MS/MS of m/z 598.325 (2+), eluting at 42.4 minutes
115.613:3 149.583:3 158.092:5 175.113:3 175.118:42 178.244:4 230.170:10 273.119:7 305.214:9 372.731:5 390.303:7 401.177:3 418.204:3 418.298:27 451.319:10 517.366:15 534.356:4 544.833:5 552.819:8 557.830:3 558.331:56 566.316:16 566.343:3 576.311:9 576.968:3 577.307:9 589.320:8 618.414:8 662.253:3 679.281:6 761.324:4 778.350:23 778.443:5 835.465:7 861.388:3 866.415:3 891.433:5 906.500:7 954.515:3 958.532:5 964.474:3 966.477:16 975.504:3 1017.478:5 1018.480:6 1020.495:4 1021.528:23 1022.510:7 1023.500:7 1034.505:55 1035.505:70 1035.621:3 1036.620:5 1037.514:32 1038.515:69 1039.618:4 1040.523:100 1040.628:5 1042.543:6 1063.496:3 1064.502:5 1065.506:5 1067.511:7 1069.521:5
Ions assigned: 175.118: y1, 418.204: y4, 679.281: y6, 778.350: y7, 418.298: b1, 517.366: b2, 618.414: b3, 778.443: b4, 835.465: b5, 906.500: b6, 1021.528: b7, 158.092: y1-NH3, 273.119: y2-NH3, 401.177: y4-NH3, 662.253: y6-NH3, 761.324: y7-NH3, 390.303: a1, 589.320: precursor-H2O 2+, 305.214: whole tag
Possible sequences: {"(+304.21)-IVTC(+57.02)GADR": "high"}
Formula: C43[13C]7H87N13[15N]2O16S
Monoisotopic mass: 1194.6351 Da
Share of listed intensity explained: 26%
Cleavages seen: 7 of 7
Protein match: Actin-related protein 2/3 complex subunit 1A (ARPC1A, Q92747)
Protein's organism: Homo sapiens
Neutral mass: 1194.635 Da

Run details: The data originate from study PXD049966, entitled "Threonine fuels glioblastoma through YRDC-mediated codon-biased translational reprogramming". Species of origin: Homo sapiens. Conditions of this sample: strain: GSC456; material: glioblastoma stem cells; health: glioblastoma; fraction: 04. Protease for the digest: trypsin. Spectra from Orbitrap Fusion Lumos, fragmentation method HCD.